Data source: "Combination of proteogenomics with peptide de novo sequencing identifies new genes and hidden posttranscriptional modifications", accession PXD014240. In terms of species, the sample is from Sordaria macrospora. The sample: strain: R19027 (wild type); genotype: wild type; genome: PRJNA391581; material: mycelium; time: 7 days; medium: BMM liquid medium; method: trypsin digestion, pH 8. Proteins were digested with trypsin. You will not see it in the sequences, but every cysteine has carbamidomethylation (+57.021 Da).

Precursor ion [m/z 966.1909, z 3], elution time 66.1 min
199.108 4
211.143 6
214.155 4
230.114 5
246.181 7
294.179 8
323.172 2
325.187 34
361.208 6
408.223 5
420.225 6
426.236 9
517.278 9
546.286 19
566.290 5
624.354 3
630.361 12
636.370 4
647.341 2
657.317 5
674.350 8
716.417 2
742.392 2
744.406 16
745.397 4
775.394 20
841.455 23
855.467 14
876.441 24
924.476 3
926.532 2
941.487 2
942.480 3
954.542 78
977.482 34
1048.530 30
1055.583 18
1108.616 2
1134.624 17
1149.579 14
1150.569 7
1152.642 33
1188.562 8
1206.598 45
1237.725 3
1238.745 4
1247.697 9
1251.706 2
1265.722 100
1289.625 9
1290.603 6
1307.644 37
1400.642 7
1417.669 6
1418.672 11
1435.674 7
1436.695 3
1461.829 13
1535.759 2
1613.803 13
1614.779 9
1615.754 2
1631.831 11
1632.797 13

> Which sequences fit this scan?
IPPPPQPGAVPTLPVQTGTATTTQGQDVK 0.90

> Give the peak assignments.
b13 at 1265.722 | b10 at 954.542 | y12 at 1206.598 | y13 at 1307.644 | y9 at 977.482 | internal PVQ at 325.187 | b12 at 1152.642 | y10 at 1048.530 | y8 at 876.441 | y7 at 775.394 | y5 at 546.286 | b12-H2O at 1134.624 | b9 at 855.467 | y11 at 1149.579 | b15 at 1461.829 | y16-H2O at 1613.803 | b6 at 630.361 | y16 at 1631.831 | y14-NH3 at 1418.672 | y13-H2O at 1289.625 | internal PPPPQ at 517.278 | b13-H2O at 1247.697 | internal PVQT at 426.236 | y16-NH3 at 1614.779 | y6 at 674.350 | y2 at 246.181 | y3 at 361.208 | y13-NH3 at 1290.603 | internal PPPQ at 420.225 | b2 at 211.143 | internal QT at 230.114 | y11-H2O²⁺ at 566.290 | y6-NH3 at 657.317 | internal PTLPVQ at 636.370 | internal PT at 199.108 | a13 at 1237.725 | internal PPQ at 323.172

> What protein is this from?
Uncharacterized protein (SMACR_07085, A0A8S8ZKU5), residues 65 to 93.

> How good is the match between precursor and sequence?
By calculation the m/z is 966.1853, which means an error of +5.8 ppm.

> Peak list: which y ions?
y2, y3, y5, y6, y7, y8, y9, y10, y11, y12, y13 and y16.